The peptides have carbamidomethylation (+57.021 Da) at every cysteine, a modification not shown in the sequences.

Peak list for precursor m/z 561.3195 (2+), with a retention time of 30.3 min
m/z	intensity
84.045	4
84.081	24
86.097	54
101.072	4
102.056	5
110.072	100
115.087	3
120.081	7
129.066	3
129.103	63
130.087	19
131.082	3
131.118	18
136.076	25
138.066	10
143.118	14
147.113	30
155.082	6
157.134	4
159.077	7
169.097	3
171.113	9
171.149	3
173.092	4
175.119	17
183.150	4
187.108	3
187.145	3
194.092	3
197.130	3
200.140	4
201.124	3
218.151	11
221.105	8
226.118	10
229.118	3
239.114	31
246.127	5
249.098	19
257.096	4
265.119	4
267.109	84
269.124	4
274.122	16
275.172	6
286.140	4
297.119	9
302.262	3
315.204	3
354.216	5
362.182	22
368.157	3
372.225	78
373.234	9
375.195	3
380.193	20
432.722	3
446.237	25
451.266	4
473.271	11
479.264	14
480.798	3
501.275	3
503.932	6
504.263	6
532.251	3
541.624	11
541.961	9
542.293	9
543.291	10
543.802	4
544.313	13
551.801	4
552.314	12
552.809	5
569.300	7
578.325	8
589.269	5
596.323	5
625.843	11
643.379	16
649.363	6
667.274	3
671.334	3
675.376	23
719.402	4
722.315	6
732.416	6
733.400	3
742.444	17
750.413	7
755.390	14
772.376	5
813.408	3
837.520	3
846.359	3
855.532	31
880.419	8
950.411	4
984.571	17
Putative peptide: HELVVATPGAK [almost certain]
Molecular formula: C50H84N14O15 | Theoretical neutral mass: 1120.6241 Da | Matched intensity: 67% | Cleavages seen: 10 of 10 | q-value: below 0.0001 | Source protein: Ribosome maturation factor RimP N-terminal domain-containing protein (Esi_0159_0058, D7FLF3) | Location: 276-286 | Order not fixed by the main ion series: none
Labelled peaks: 147.113: y1; 218.151: y2; 275.172: y3; 372.225: y4; 473.271: y5; 544.313: y6; 643.379: y7; 742.444: y8; 855.532: y9; 984.571: y10; 267.109: b2; 380.193: b3; 479.264: b4; 578.325: b5; 649.363: b6; 750.413: b7; 129.103: y1-H2O; 130.087: y1-NH3; 200.140: y2-H2O; 201.124: y2-NH3; 354.216: y4-H2O; 837.520: y9-H2O; 249.098: b2-H2O; 362.182: b3-H2O; 239.114: a2; 451.266: a4; 552.314: p-H2O 2+; 552.809: p-NH3 2+; 101.072: int(GA-CO); 129.066: int(GA); 143.118: int(VA-CO); 155.082: int(PG); 171.113: int(VA); 173.092: int(AT); 226.118: int(PGA); 84.045: E-H2O immonium; 84.081: K-NH3 immonium; 86.097: L/I immonium; 102.056: E immonium; 110.072: H immonium

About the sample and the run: Species sampled: Ectocarpus siliculosus. Sample details: strain: Ec32; material: histones from isolated nuclei; extract: acid-extracted histones, SDS-PAGE gel band, protease digest. Protease for the digest: trypsin. Instrument: Q Exactive HF-X, HCD.